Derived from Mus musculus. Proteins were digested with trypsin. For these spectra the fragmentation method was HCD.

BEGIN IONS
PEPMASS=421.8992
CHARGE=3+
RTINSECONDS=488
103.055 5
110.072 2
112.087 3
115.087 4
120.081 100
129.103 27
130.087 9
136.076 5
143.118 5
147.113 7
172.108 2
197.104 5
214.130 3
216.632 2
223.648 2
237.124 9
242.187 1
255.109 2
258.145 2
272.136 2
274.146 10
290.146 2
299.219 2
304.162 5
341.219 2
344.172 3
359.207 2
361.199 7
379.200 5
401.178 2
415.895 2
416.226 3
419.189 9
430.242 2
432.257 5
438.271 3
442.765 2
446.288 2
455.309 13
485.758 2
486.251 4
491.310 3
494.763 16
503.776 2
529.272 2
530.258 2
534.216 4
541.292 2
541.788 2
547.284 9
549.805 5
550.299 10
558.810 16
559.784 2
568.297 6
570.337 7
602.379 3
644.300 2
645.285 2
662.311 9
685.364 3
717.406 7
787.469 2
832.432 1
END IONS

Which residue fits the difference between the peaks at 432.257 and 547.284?
With a residue mass of 115.027, aspartate (D) matches the gap of 115.027.

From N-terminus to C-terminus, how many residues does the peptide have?
Number of residues: 10.

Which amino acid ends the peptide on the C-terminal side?
That is lysine (K).

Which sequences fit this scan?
{"SKPRTFDREK": "98%"}

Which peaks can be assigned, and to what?
y1 147.113, y3 432.257, y3++ 216.632, y4 547.284, y4++ 274.146, b5 570.337, b6 717.406, b6++ 359.207, b7 832.432, y1-H2O 129.103, y1-NH3 130.087, y2-H2O 258.145, y4-H2O 529.272, y4-NH3 530.258, p-H2O+++ 415.895, p-NH3+++ 416.226, int(DR) 272.136, int(DRE) 401.178, imm(R-NH3) 112.087, imm(F) 120.081

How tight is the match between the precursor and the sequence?
Calculated m/z 421.8983 implies an error of +2.1 ppm.